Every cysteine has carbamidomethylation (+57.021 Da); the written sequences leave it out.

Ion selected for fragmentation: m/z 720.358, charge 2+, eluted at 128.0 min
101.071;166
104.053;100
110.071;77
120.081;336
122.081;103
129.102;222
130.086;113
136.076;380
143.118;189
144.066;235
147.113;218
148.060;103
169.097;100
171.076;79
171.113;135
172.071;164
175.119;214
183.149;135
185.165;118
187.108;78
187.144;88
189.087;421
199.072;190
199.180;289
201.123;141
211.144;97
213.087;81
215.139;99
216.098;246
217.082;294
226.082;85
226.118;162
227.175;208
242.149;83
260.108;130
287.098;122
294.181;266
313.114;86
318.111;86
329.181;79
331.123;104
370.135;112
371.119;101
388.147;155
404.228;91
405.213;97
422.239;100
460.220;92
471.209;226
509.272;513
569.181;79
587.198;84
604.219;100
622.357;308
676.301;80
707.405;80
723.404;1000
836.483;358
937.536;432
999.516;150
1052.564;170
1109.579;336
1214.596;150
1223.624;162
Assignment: DTNGDTITLSQFK
How sure: very likely, 90%
Mods: none
Backbone bonds with an ion: 11 of 12
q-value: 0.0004
Precursor neutral mass: 1438.701 Da
Residues whose order the peaks leave open: D1-T2
Peaks accounted for:
723.404 → y6
509.272 → y4
937.536 → y8
189.087 → a2
836.483 → y7
120.081 → F immonium
1109.579 → y10
622.357 → y5
217.082 → b2
294.181 → y2
216.098 → internal TN
129.102 → y1-H2O
147.113 → y1
199.072 → b2-H2O
1052.564 → y9
101.071 → Q immonium
172.071 → internal NG
1223.624 → y11
388.147 → b4
201.123 → internal LS
287.098 → internal NGD
130.086 → y1-NH3
370.135 → b4-H2O
331.123 → b3
371.119 → b4-NH3
604.219 → b6
422.239 → y3
215.139 → internal TI
405.213 → y3-NH3
404.228 → y3-H2O
187.144 → internal TI-CO
313.114 → b3-H2O
587.198 → b6-NH3
329.181 → internal LSQ

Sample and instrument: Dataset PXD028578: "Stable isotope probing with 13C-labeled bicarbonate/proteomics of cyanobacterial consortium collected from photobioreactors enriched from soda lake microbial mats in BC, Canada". organism=Phormidium sp. OSCR. The sample: material: cell pellet; treatment: 13C-bicarbonate (2% 13C); setting: stirred photobioreactor, 16:8 h light:dark. Protease used: trypsin. The instrument was Q Exactive, and the fragmentation method was HCD.